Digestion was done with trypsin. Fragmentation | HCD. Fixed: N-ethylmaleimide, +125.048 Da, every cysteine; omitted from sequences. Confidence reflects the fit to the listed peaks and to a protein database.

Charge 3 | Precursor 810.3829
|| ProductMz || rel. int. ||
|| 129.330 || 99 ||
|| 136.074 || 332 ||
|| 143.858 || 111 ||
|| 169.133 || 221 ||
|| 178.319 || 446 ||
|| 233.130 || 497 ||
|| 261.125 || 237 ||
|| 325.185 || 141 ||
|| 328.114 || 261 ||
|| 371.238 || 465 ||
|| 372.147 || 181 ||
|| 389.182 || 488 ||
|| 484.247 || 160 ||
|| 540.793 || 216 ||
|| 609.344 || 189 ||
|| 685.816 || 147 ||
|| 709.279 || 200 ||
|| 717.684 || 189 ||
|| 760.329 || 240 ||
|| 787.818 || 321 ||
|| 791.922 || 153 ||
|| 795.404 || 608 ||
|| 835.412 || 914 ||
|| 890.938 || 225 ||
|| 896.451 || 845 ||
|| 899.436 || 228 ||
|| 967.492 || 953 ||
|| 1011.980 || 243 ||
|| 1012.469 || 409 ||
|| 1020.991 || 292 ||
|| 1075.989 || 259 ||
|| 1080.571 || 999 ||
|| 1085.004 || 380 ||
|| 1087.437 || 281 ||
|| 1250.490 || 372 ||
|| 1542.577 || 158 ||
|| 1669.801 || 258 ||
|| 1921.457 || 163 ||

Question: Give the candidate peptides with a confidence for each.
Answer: M[Oxidation]LQQDQPDDYVLATGETHPVR
Probability: 99%

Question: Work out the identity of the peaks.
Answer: 136.074 [imm(Y)] | 233.130 [a2] | 261.125 [b2] | 325.185 [b3-CH4SO] | 328.114 [int. PDD] | 371.238 [y3] | 372.147 [int. QQD] | 389.182 [b3] | 484.247 [y9²⁺] | 540.793 [y10²⁺] | 609.344 [y5] | 760.329 [b6] | 795.404 [y7] | 835.412 [y15²⁺] | 896.451 [y8] | 899.436 [y16²⁺] | 967.492 [y9] | 1011.980 [y18-H2O²⁺] | 1012.469 [y18-NH3²⁺] | 1020.991 [y18²⁺] | 1075.989 [y19-H2O²⁺] | 1080.571 [y10] | 1085.004 [y19²⁺] | 1087.437 [b9] | 1250.490 [b10] | 1669.801 [y15]

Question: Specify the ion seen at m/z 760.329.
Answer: That's b6 at m/z 760.329, in other words the first 6 residues (MLQQDQ), charge 1+.

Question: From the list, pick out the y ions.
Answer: y3, y5, y7, y8, y9, y10, y15, y16, y18 and y19.

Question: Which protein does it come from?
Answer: GDP-mannose 4,6 dehydratase (Rt10032_c02g1078, A0A511K9P0, Rhodotorula toruloides), residues 288 to 308 (other genes whose proteins hold it: 2).